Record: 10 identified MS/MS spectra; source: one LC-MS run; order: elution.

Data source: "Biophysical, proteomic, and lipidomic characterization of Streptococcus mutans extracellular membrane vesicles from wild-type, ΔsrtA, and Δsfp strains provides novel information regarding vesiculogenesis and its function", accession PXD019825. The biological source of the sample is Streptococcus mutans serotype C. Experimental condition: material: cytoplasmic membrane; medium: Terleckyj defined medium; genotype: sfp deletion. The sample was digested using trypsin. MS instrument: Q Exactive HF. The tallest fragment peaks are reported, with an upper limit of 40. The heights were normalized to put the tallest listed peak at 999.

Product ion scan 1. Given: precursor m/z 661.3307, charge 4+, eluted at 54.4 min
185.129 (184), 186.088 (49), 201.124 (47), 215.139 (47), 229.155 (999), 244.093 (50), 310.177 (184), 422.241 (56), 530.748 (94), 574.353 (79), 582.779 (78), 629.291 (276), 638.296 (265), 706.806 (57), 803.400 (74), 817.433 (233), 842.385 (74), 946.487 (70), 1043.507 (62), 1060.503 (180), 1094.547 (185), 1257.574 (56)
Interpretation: TWQHLHQESQPPLNENELNSIK
Posterior probability: 90%
Chemical formula: C115H176N34O38
Monoisotopic mass: 2641.2885 Da
Matched intensity: 45%
Backbone bonds with an ion: 6 of 21
Taxon: Streptococcus mutans
Fragment annotation: 574.353 = y5+ | 817.433 = y7+ | 946.487 = y8+ | 803.400 = b6+ | 1060.503 = b8+ | 530.748 = b8++ | 638.296 = b10++ | 1043.507 = y9-NH3+ | 1257.574 = b10-H2O+ | 629.291 = b10-H2O++ | 201.124 = SI internal | 244.093 = NE internal | 422.241 = PPLN internal

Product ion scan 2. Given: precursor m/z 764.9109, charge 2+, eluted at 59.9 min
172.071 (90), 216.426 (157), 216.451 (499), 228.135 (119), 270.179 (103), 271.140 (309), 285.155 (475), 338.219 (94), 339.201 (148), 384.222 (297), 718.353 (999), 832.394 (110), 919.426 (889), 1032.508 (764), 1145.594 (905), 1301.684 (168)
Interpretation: INGVLISNPPYGER
Posterior probability: 99%
Chemical formula: C68H109N19O21
Monoisotopic mass: 1527.8045 Da
Matched intensity: 85%
Backbone bonds with an ion: 7 of 13
Taxon: Streptococcus mutans
Fragment annotation: 718.353 = y6+ | 832.394 = y7+ | 919.426 = y8+ | 1032.508 = y9+ | 1145.594 = y10+ | 1301.684 = y12+ | 228.135 = b2+ | 285.155 = b3+ | 384.222 = b4+ | 172.071 = NG internal | 270.179 = GVL internal | 271.140 = NGV internal

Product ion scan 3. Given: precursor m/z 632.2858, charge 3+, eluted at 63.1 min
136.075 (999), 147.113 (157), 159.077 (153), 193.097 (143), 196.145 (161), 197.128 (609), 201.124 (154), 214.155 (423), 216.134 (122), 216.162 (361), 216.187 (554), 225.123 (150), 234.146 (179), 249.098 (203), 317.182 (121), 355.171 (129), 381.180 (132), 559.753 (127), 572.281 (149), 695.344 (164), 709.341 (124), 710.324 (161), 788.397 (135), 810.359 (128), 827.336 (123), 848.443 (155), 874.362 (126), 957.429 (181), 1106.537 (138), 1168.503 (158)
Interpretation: QLGYQHFFDQSYM(+15.99)SK
Posterior probability: 90%
Chemical formula: C86H119N21O26S
Monoisotopic mass: 1893.8356 Da
Matched intensity: 54%
Backbone bonds with an ion: 5 of 14
Taxon: Streptococcus mutans
Fragment annotation: 147.113 = y1+ | 234.146 = y2+ | 381.180 = y3+ | 874.362 = y7+ | 1168.503 = y9+ | 216.134 = y2-H2O+ | 317.182 = y3-CH4SO+ | 810.359 = y7-CH4SO+ | 957.429 = y8-CH4SO+ | 225.123 = b2-NH3+ | 572.281 = b5-H2O+ | 709.341 = b6-H2O+ | 710.324 = b6-NH3+ | 355.171 = b6-H2O++ | 559.753 = b9-H2O++ | 214.155 = a2+ | 136.075 = immonium Y

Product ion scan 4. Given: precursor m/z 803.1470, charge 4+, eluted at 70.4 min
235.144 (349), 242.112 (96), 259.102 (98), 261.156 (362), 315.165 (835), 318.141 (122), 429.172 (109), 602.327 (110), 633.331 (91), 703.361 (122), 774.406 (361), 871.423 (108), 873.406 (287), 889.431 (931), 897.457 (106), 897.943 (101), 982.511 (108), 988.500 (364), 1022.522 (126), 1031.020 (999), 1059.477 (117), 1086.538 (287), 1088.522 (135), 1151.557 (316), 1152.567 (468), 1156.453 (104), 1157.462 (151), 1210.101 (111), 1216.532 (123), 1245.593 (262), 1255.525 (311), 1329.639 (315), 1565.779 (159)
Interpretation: SQVFSTAADNQPAVDIHVLQGERPMAADNK
Posterior probability: 90%
Chemical formula: C136H217N41O47S
Monoisotopic mass: 3208.5571 Da
Matched intensity: 50%
Backbone bonds with an ion: 8 of 29
Taxon: Streptococcus mutans
Fragment annotation: 261.156 = y2+ | 1088.522 = y10+ | 1329.639 = y12+ | 1565.779 = y14+ | 897.457 = y16++ | 982.511 = y18++ | 1031.020 = y19++ | 315.165 = b3+ | 774.406 = y14-H2O++ | 1022.522 = y19-NH3++ | 1086.538 = y20-NH3++ | 988.500 = b19-H2O++ | 429.172 = ADNQ internal | 633.331 = PAVDIH internal

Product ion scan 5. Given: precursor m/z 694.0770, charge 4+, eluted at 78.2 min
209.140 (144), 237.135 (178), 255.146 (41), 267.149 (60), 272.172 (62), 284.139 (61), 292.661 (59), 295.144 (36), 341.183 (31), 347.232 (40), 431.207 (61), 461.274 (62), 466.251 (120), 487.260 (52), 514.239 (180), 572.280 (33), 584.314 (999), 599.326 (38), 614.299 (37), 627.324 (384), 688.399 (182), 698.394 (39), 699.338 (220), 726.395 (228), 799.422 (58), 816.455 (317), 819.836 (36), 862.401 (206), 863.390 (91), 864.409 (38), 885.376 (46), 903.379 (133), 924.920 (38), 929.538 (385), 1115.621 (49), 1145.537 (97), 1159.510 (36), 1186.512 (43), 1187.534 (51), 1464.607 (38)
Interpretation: HVYNLVPSDKWSSDPWYDPSQPR
Posterior probability: 90%
Chemical formula: C127H177N33O38
Monoisotopic mass: 2772.2932 Da
Matched intensity: 61%
Backbone bonds with an ion: 11 of 22
Taxon: Streptococcus mutans
Fragment annotation: 272.172 = y2+ | 487.260 = y4+ | 584.314 = y5+ | 292.661 = y5++ | 699.338 = y6+ | 862.401 = y7+ | 1145.537 = y9+ | 237.135 = b2+ | 514.239 = b4+ | 627.324 = b5+ | 726.395 = b6+ | 1187.534 = b20++ | 255.146 = y2-NH3+ | 209.140 = a2+ | 599.326 = a5+ | 698.394 = a6+ | 284.139 = PW internal
Probably mixed in: ASGGWLQNLNSLK (2+), giving 461.274 = y4+ | 572.280 = b6+ | 688.399 = y6+ | 816.455 = y7+ | 929.538 = y8+ | 1115.621 = y9+

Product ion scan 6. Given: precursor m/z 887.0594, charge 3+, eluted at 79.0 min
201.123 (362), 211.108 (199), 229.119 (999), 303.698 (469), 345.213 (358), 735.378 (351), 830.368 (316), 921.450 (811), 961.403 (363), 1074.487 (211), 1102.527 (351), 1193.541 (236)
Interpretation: EYHASEIMIMC(+57.02)TGSQGESMAALSR
Posterior probability: 90%
Chemical formula: C108H175N31O39S4
Monoisotopic mass: 2658.1546 Da
Matched intensity: 53%
Backbone bonds with an ion: 6 of 23
Taxon: Streptococcus mutans
Fragment annotation: 735.378 = y7+ | 921.450 = y9+ | 1193.541 = y12+ | 830.368 = b7+ | 961.403 = b8+ | 1074.487 = b9+ | 201.123 = LS internal

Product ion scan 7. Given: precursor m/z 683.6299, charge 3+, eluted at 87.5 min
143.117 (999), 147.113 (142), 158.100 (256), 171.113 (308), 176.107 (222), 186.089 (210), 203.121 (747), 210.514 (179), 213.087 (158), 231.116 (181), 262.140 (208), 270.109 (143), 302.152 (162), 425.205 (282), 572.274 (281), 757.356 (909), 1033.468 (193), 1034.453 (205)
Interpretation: GIMMENAGPDFEGQFYDK
Posterior probability: 90%
Chemical formula: C90H129N21O30S2
Monoisotopic mass: 2047.8656 Da
Matched intensity: 69%
Backbone bonds with an ion: 8 of 17
Taxon: Streptococcus mutans
Fragment annotation: 147.113 = y1+ | 262.140 = y2+ | 425.205 = y3+ | 572.274 = y4+ | 757.356 = y6+ | 1033.468 = y8+ | 171.113 = b2+ | 302.152 = b3+ | 143.117 = a2+ | 186.089 = NA internal | 213.087 = PD internal | 270.109 = GPD internal

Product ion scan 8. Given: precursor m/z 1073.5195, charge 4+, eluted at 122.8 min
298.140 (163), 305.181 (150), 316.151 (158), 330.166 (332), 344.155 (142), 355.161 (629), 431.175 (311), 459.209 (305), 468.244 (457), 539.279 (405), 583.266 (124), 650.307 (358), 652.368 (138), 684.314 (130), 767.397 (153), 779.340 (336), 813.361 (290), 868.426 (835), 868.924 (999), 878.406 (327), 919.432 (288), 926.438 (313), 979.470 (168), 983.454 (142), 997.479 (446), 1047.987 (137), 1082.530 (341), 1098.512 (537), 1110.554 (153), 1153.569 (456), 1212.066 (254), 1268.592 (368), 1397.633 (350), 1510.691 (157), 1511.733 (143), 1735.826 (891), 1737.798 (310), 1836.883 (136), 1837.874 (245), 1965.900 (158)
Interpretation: SIEEPQELAIDSLDVTQNITEETPQIEDFKVESEEASK
Posterior probability: 99%
Chemical formula: C183H292N44O74
Monoisotopic mass: 4290.0438 Da
Matched intensity: 89%
Backbone bonds with an ion: 20 of 37
Taxon: Streptococcus mutans
Fragment annotation: 305.181 = y3+ | 650.307 = y6+ | 779.340 = y7+ | 878.406 = y8+ | 1153.569 = y10+ | 1268.592 = y11+ | 1397.633 = y12+ | 1735.826 = y15+ | 868.426 = y15++ | 1836.883 = y16+ | 1965.900 = y17+ | 983.454 = y17++ | 1047.987 = y18++ | 1098.512 = y19++ | 1212.066 = y21++ | 330.166 = b3+ | 459.209 = b4+ | 684.314 = b6+ | 813.361 = b7+ | 926.438 = b8+ | 997.479 = b9+ | 1110.554 = b10+ | 979.470 = b9-H2O+ | 298.140 = IDS-H2O internal | 316.151 = IDS internal | 344.155 = TQN internal | 355.161 = EPQ internal | 431.175 = DSLD internal | 468.244 = PQEL internal | 539.279 = PQELA internal | 583.266 = PQIED internal | 652.368 = PQELAI internal | 868.924 = y15++ isotope | 1837.874 = y16+ isotope

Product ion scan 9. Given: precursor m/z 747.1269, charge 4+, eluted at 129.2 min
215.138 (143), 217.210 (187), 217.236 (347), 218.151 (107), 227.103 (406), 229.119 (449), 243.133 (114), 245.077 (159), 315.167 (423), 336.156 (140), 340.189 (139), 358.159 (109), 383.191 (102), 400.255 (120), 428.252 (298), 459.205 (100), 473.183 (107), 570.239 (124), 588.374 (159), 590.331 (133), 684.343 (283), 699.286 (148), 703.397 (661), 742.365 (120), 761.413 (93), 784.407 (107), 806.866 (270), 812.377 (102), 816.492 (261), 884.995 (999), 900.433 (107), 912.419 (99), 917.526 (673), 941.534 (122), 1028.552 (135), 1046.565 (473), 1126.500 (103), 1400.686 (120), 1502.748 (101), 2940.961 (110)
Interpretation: EVPELDDELAKDIDEEVETLDELKAK
Posterior probability: 90%
Chemical formula: C128H209N29O52
Monoisotopic mass: 2984.4601 Da
Matched intensity: 48%
Backbone bonds with an ion: 7 of 25
Taxon: Streptococcus mutans
Fragment annotation: 218.151 = y2+ | 588.374 = y5+ | 703.397 = y6+ | 816.492 = y7+ | 917.526 = y8+ | 1046.565 = y9+ | 229.119 = b2+ | 1028.552 = y9-H2O+ | 912.419 = b16-NH3++ | 315.167 = AKD internal | 340.189 = PEL internal | 358.159 = ELD internal | 428.252 = LAKD internal | 570.239 = PELDD internal | 699.286 = PELDDE internal

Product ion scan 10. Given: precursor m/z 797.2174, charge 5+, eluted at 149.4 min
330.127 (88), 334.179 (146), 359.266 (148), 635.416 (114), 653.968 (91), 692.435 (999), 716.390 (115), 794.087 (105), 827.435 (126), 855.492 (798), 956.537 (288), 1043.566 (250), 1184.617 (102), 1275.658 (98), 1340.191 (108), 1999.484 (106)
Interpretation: LTLDELFEKKDEIALEVQHQVAEEMSTYGYIIVK
Posterior probability: 90%
Chemical formula: C180H285N41O58S
Monoisotopic mass: 3981.0333 Da
Matched intensity: 81%
Backbone bonds with an ion: 9 of 33
Taxon: Streptococcus mutans
Fragment annotation: 359.266 = y3+ | 635.416 = y5+ | 692.435 = y6+ | 855.492 = y7+ | 956.537 = y8+ | 1043.566 = y9+ | 794.087 = b20+++ | 1275.658 = b22++ | 1340.191 = b23++ | 330.127 = AEE internal